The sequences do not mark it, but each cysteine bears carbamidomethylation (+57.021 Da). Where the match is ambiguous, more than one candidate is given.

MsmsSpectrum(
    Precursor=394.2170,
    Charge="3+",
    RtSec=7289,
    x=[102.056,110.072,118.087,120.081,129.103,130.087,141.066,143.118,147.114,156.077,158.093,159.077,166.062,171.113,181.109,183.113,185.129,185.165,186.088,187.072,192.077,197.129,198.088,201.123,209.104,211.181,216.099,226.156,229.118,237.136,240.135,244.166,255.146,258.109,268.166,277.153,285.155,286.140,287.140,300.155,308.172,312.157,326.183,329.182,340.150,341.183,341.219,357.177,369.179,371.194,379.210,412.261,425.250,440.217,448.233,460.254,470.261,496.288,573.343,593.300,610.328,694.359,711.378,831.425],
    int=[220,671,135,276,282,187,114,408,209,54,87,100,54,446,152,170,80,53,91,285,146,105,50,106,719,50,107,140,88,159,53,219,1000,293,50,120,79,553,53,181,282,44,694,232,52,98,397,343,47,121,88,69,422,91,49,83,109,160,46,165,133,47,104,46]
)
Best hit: VADALTNAVAHV
Certainty: 99%
Modifications: none
Molecular formula: C51H85N15O17
Precursor error: +3.7 ppm
Organism: Homo sapiens
Residues the ladder does not order: V1-A2
Fragment matches: y1 at 118.087; y2 at 255.146; y3 at 326.183; y4 at 425.250; y5 at 496.288; y6 at 610.328; y7 at 711.378; b2 at 171.113; b3 at 286.140; b4 at 357.177; b5 at 470.261; y2-18 at 237.136; y3-18 at 308.172; y6-17 at 593.300; y7-17 at 694.359; a2 at 143.118; a4 at 329.182; internal NA-28 at 158.093; internal AD-28 at 159.077; internal AH-28 at 181.109; internal AL at 185.129; internal NA at 186.088; internal AD at 187.072; internal TN-18 at 198.088; internal AH at 209.104; internal TN at 216.099; internal ADA at 258.109; internal NAV at 285.155; internal DAL at 300.155; internal ADAL at 371.194; internal AVAH at 379.210; imm. H at 110.072

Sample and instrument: The sample was sourced from Homo sapiens. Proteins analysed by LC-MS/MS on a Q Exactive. Sample details: method: Q Exactive, LC-MS/MS. These are HCD spectra.